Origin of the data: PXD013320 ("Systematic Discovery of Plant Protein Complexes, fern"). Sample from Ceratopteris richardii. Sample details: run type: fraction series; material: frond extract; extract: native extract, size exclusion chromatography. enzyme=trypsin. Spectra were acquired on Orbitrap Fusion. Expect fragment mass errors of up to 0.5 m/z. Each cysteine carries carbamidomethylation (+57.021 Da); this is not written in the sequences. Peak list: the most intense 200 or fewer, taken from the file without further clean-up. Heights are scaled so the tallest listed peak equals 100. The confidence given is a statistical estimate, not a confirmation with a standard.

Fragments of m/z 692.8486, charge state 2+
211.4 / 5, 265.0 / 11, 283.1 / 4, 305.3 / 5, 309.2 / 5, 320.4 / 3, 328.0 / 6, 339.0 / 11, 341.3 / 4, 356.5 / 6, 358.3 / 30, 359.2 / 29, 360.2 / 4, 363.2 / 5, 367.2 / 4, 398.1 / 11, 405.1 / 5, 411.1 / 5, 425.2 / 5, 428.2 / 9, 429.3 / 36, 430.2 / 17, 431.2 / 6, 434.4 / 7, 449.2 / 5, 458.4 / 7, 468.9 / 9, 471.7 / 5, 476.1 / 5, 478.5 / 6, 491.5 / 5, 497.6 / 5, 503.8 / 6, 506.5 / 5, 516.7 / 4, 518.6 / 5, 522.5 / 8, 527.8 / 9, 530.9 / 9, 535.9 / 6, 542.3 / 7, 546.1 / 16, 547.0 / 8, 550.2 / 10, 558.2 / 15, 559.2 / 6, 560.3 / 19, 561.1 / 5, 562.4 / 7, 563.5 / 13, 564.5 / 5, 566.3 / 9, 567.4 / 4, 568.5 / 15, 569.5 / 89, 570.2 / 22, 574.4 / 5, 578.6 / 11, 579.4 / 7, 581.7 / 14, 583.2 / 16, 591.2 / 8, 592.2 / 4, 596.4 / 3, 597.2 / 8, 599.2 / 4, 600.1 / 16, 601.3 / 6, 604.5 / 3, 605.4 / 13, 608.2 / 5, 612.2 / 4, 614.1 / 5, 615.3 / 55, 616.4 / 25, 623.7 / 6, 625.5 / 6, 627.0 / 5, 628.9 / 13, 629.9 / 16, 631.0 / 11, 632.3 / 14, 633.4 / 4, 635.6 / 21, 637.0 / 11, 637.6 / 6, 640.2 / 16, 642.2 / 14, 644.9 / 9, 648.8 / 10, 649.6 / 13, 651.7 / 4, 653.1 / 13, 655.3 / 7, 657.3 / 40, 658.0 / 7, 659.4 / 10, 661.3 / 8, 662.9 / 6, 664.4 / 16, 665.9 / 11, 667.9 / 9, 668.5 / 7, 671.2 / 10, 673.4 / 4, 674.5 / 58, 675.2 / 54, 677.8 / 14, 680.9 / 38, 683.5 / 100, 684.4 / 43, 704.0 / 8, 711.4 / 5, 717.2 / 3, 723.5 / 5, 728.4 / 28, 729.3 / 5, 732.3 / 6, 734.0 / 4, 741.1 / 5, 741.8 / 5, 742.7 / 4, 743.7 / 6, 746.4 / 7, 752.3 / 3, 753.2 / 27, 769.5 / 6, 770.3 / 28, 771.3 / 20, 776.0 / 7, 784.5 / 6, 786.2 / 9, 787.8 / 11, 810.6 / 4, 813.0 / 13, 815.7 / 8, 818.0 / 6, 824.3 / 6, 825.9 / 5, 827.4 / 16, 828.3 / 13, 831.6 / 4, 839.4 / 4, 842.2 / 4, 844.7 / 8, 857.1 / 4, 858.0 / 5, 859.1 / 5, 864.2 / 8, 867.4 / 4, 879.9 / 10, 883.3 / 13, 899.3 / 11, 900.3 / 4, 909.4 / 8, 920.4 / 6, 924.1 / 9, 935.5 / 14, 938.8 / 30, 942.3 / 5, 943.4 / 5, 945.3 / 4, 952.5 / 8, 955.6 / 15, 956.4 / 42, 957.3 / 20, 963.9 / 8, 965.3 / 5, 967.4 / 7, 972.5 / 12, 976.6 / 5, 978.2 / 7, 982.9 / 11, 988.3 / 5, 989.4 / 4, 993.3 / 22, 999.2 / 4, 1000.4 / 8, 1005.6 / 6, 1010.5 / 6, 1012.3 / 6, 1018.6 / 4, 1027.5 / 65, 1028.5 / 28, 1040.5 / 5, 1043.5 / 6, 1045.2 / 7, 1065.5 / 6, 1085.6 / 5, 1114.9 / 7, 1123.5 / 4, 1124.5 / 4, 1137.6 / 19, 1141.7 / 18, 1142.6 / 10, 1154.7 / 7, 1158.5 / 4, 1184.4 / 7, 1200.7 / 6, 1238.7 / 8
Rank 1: GWDAQVLGEAPNK, secure, 99%
Elemental formula: C61H93N17O20
Mass error: +3.2 ppm
Matched intensity: 30%
Bonds covered: 9 of 12
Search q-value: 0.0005
From protein: phosphoglycerate mutase (2,3-diphosphoglycerate-independent) (KP509_03G047400, A0A8T2V3S1)
Species: Ceratopteris richardii
Measured neutral mass: 1383.683 Da
Order taken from the database: Q5-V6, G8-E9, P11-N12
Labelled peaks: y3 (358.3), b3 (359.2), b3+i (360.2), y4 (429.3), b4 (430.2), b4+i (431.2), b5 or y5 (558.2), y6 (615.3), y6+i (616.4), b6-NH3 (640.2), b6 (657.3), y12(2+) (664.4), prec-H2O(2+) (683.5), y7-NH3 (711.4), y7 (728.4), y7+i (729.3), b7 (770.3), b8 or y8 (827.4), y9 (955.6), b9 (956.4), b9+i (957.3), b10-NH3 (1010.5), b10 (1027.5), b10+i (1028.5), y11 (1141.7), y11+i (1142.6), b12 (1238.7)